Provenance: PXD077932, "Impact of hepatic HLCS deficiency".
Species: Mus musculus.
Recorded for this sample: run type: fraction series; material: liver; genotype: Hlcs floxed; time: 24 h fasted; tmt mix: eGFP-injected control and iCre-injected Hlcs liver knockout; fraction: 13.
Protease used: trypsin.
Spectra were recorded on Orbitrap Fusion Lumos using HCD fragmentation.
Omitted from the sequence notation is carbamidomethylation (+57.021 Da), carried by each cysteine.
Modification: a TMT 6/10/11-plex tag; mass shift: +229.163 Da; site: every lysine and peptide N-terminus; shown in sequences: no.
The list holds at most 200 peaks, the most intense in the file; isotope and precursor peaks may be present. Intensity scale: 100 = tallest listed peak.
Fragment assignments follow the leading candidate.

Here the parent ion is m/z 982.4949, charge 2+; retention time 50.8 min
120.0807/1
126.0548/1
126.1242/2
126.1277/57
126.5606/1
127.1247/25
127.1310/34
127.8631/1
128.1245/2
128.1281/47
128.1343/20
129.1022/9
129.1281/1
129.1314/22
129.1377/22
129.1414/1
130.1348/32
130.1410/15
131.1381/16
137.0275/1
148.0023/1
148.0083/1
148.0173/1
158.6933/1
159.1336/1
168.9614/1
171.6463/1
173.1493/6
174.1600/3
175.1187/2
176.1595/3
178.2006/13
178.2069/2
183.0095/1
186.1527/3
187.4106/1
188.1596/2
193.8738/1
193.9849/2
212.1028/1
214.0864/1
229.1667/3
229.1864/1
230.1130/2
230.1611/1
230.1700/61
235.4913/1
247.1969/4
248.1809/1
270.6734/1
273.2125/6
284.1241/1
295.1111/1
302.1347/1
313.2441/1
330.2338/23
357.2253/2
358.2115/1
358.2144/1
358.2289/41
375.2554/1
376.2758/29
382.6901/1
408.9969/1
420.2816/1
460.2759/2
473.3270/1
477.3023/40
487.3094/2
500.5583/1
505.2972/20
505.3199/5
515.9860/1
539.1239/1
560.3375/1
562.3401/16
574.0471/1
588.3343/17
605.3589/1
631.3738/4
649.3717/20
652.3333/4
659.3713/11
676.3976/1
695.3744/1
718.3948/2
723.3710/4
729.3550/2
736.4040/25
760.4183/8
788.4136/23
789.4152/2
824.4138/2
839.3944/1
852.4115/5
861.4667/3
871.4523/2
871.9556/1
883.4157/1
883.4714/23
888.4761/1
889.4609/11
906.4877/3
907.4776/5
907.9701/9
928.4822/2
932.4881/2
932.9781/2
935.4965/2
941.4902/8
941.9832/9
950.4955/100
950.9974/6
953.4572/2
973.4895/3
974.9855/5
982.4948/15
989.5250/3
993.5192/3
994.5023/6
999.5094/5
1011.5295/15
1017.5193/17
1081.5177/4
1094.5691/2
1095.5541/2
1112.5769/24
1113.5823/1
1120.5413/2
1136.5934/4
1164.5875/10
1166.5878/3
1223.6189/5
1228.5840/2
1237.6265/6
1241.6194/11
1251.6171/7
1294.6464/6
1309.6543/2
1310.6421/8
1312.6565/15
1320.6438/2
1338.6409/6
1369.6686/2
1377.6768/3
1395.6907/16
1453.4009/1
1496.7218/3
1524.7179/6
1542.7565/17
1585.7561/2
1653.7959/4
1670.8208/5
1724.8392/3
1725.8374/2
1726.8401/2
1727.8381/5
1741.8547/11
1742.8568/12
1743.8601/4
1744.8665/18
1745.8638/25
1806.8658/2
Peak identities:
  376.2758 y1
  505.3199 y2
  562.3401 y3
  649.3717 y4
  736.4040 y5
  883.4714 y6
  1011.5295 y7
  1112.5769 y8
  1241.6194 y9
  1312.6565 y10
  358.2289 b1
  505.2972 b2
  652.3333 b3
  723.3710 b4
  852.4115 b5
  953.4572 b6
  1081.5177 b7
  1228.5840 b8
  487.3094 y2-H2O
  718.3948 y5-H2O
  993.5192 y7-H2O
  994.5023 y7-NH3
  1094.5691 y8-H2O
  1095.5541 y8-NH3
  1223.6189 y9-H2O
  1294.6464 y10-H2O
  1395.6907 y11-CH4SO
  1542.7565 y12-CH4SO
  588.3343 b3-CH4SO
  659.3713 b4-CH4SO
  788.4136 b5-CH4SO
  889.4609 b6-CH4SO
  1017.5193 b7-CH4SO
  1164.5875 b8-CH4SO
  1251.6171 b9-CH4SO
  1524.7179 b12-CH4SO
  330.2338 a1
  477.3023 a2
  695.3744 a4
  824.4138 a5
  950.4955 precursor-CH4SO^2
  973.4895 precursor-H2O^2
  982.4948 precursor^2
  212.1028 TQ-H2O internal
  230.1130 TQ internal
  284.1241 AET-H2O internal
  295.1111 FM(+15.99) internal
  302.1347 AET internal
  120.0807 immonium F
  230.1700 whole tag
  126.1242 tag reporter
  126.1277 tag reporter
  127.1247 tag reporter
  127.1310 tag reporter
  128.1245 tag reporter
  128.1281 tag reporter
  128.1343 tag reporter
  129.1281 tag reporter
  129.1314 tag reporter
  129.1377 tag reporter
  129.1414 tag reporter
  130.1348 tag reporter
  130.1410 tag reporter
  131.1381 tag reporter
  789.4152 b5-CH4SO+i
  950.9974 precursor-CH4SO^2+i
  1113.5823 y8+i
Proposed peptide: QFM(+15.99)AETQFSSGEK (prob. 0.99)
Monoisotopic mass: 1962.9763 Da | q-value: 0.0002 | Order taken from the database: none